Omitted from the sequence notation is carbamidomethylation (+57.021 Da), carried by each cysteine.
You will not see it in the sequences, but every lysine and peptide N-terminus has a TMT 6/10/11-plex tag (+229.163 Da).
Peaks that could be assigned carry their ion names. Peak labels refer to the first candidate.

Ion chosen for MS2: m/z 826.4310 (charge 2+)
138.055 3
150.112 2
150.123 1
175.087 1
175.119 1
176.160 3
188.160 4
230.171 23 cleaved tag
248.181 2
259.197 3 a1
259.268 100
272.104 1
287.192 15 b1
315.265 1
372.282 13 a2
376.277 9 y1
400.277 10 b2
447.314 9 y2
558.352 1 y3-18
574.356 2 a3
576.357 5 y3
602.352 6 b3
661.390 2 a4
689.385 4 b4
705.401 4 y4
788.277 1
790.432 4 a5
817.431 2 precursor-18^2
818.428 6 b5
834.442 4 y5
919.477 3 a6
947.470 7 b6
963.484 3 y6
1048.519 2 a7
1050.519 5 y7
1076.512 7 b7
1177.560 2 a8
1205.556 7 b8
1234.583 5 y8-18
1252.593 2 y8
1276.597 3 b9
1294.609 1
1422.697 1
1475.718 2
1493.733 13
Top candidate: GLW[Oxidation]SEEEEAK, high
Modifications: oxidation on W3; Chemical formula: C67[13C]8H116N14[15N]2O25; Theoretical neutral mass: 1650.8507 Da; Precursor error: -1.9 ppm; Share of listed intensity explained: 55%; Cleavages seen: 9 of 9; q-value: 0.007; Source protein: Pyruvate dehydrogenase E1 component subunit alpha (pdhA, P21881); Protein positions: 310-319; Organism: Bacillus subtilis; Precursor neutral mass: 1650.847 Da; Order taken from the database: none

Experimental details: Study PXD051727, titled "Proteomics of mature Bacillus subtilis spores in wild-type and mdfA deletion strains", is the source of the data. In terms of species, the sample is from Bacillus subtilis PY79. Experimental condition: strain: PY79; material: mature spores; extract: high pH reversed-phase peptide fraction; fraction: 1. The peptides result from digestion with trypsin. Data acquired on Orbitrap Fusion.